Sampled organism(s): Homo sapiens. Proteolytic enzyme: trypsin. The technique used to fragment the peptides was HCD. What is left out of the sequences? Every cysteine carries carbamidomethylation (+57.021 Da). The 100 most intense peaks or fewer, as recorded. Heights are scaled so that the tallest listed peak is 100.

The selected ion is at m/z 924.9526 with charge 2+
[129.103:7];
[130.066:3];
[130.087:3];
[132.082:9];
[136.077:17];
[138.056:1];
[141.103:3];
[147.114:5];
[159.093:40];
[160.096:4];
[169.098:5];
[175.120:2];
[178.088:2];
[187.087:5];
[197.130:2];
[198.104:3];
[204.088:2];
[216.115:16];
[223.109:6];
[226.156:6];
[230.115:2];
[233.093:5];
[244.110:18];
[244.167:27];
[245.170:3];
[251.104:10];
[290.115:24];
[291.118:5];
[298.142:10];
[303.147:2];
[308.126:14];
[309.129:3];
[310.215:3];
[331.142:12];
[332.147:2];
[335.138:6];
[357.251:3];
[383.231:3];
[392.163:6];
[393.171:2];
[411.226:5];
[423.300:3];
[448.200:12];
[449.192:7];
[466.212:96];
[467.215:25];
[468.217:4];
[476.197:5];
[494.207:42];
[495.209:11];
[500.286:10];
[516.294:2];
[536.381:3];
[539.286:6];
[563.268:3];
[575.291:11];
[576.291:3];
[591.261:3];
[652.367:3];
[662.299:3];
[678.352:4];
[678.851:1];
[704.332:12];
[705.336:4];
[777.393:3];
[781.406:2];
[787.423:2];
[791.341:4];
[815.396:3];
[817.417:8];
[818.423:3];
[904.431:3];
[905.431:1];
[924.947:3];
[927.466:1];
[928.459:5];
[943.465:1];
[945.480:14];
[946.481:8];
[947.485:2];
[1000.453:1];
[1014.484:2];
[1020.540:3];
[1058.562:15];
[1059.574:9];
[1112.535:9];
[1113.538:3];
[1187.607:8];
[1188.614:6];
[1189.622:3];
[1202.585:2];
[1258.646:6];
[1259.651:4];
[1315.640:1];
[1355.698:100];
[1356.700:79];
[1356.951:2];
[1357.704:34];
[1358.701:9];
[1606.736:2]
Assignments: 1355.698 y12, 466.212 a4, 1356.700 y12 13C, 494.207 b4, 159.093 immonium W, 1357.704 y12 13C2, 244.167 y2, 467.215 a4 13C, 290.115 b3-H2O, 244.110 internal-GW, 136.077 immonium Y, 216.115 internal-GW-CO, 1058.562 y9, 945.480 y8, 308.126 b3, 331.142 internal-SGW, 495.209 b4 13C, 251.104 b2, 298.142 internal-PAE, 1059.574 y9 13C, 1358.701 y12 13C3, 946.481 y8 13C, 1187.607 y10, 129.103 y1-H2O, 1258.646 y11, 223.109 a2, 226.156 y2-H2O, 1188.614 y10 13C, 233.093 b2-H2O, 928.459 y8-NH3, 476.197 b4-H2O, 169.098 internal-PA, 411.226 internal-PAEI, 291.118 b3-H2O 13C, 147.114 y1, 468.217 a4 13C2, 160.096 immonium W 13C, 1259.651 y11 13C, 791.341 b7, 678.352 y12(2+), 245.170 y2 13C, 904.431 b8, 141.103 internal-PA-CO, 357.251 y3, 563.268 a5, 309.129 b3 13C, 924.947 prec(2+), 662.299 b6, 130.087 y1-NH3, 1189.622 y10 13C2, 591.261 b5, 332.147 internal-SGW 13C, 947.485 y8 13C2, 905.431 b8 13C, 678.851 y12(2+) 13C, 927.466 y8-H2O
Possible sequences: {"YSGWPAEIQ[Deamidated]IEGCIPK": "99%"}
Mods: deamidation on Q9; Formula: C84H125N19O26S; Calculated monoisotopic mass: 1847.8764 Da; Error: +7.7 ppm